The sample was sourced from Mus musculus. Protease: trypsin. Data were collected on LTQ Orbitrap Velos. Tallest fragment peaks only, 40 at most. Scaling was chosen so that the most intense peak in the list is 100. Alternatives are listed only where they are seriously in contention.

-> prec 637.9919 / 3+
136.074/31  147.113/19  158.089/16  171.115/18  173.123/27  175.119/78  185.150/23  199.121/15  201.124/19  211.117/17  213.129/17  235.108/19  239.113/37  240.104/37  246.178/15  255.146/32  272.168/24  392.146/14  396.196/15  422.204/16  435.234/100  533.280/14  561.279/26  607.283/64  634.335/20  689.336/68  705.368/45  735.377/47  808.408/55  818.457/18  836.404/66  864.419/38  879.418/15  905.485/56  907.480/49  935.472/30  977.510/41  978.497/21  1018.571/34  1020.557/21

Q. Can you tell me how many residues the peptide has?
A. 16 residues long.

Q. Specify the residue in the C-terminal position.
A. It is arginine (R).

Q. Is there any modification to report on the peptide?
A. No.

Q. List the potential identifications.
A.
- AFRGEQFVLEKGDYPR	0.90

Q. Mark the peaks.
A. 136.074 imm Y; 175.119 y1; 255.146 y2-NH3; 435.234 y3; 533.280 a5; 561.279 b5; 607.283 y5; 689.336 b6; 735.377 y6; 808.408 a7; 836.404 b7; 864.419 y7; 907.480 a8; 935.472 b8; 977.510 y8

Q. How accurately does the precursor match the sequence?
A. Theoretical m/z = 637.9952, thus error = -5.2 ppm.